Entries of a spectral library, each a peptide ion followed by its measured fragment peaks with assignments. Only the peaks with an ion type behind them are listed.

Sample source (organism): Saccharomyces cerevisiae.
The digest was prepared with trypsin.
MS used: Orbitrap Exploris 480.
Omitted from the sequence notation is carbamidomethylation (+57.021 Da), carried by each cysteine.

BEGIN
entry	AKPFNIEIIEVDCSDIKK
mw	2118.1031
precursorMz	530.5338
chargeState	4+
Mass	rel. int.	assignment
102.056	0.21	immonium E
120.081	0.10	immonium F
129.103	1.00	y1-H2O
130.087	0.10	y1-NH3
147.113	0.17	y1
183.113	0.16	b2-NH3
199.181	0.34	int II-CO
200.140	0.18	b2
215.140	0.34	int IE-CO
227.177	0.09	int II
243.134	0.57	int IE
245.129	0.11	int PF
275.208	0.18	y2
356.218	0.12	int IEI
359.171	0.45	int PFN
375.695	0.14	y6^2
388.292	0.12	y3
444.262	0.13	b4
472.256	0.21	int PFNI
478.125	0.17	int DCSD
538.264	0.18	y9-H2O^2
541.280	0.22	b5-NH3
558.305	0.22	b5
601.299	0.11	int PFNIE
603.811	0.10	y10^2
671.396	0.11	b6
714.381	0.12	int PFNIEI
750.382	0.35	y6
800.432	0.14	b7
865.415	0.45	y7
964.468	0.31	y8
1093.525	0.33	y9
END
Confidence: 99%